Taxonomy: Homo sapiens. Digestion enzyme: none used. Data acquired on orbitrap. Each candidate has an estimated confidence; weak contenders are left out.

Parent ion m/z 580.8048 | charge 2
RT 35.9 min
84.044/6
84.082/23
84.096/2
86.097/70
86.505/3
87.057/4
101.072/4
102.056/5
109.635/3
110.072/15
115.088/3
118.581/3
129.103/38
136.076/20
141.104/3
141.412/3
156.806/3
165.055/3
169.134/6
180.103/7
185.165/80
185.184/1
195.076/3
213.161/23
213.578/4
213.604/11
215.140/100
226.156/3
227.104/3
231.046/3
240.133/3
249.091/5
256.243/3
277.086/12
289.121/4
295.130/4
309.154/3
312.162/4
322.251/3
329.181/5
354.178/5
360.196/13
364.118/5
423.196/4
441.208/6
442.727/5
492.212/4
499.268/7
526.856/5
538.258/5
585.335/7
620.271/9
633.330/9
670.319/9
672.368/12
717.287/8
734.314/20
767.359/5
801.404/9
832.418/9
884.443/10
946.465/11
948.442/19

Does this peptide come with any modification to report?
Yes, record oxidation on M3.

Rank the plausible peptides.
VIM(+15.99)ESKQNPV (99%)

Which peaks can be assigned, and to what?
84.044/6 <E-H2O immonium>
84.082/23 <K-NH3 immonium>
84.096/2 <?>
86.097/70 <L/I immonium>
86.505/3 <?>
87.057/4 <N immonium>
101.072/4 <Q immonium>
102.056/5 <E immonium>
109.635/3 <?>
110.072/15 <?>
115.088/3 <?>
118.581/3 <?>
129.103/38 <?>
136.076/20 <?>
141.104/3 <?>
141.412/3 <?>
156.806/3 <?>
165.055/3 <?>
169.134/6 <?>
180.103/7 <?>
185.165/80 <a2>
185.184/1 <?>
195.076/3 <?>
213.161/23 <b2>
213.578/4 <?>
213.604/11 <?>
215.140/100 <y2>
226.156/3 <?>
227.104/3 <?>
231.046/3 <?>
240.133/3 <?>
249.091/5 <internal-M(+15.99)E-CO>
256.243/3 <?>
277.086/12 <internal-M(+15.99)E>
289.121/4 <?>
295.130/4 <?>
309.154/3 <?>
312.162/4 <y3-NH3>
322.251/3 <?>
329.181/5 <y3>
354.178/5 <?>
360.196/13 <b3>
364.118/5 <internal-M(+15.99)ES>
423.196/4 <?>
441.208/6 <?>
442.727/5 <?>
492.212/4 <internal-M(+15.99)ESK>
499.268/7 <?>
526.856/5 <?>
538.258/5 <?>
585.335/7 <y5>
620.271/9 <?>
633.330/9 <?>
670.319/9 <?>
672.368/12 <y6>
717.287/8 <?>
734.314/20 <?>
767.359/5 <?>
801.404/9 <y7>
832.418/9 <b7>
884.443/10 <y8-CH4SO>
946.465/11 <b8>
948.442/19 <y8>

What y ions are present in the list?
y2, y3, y5, y6, y7 and y8.

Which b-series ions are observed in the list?
b2, b3, b7 and b8.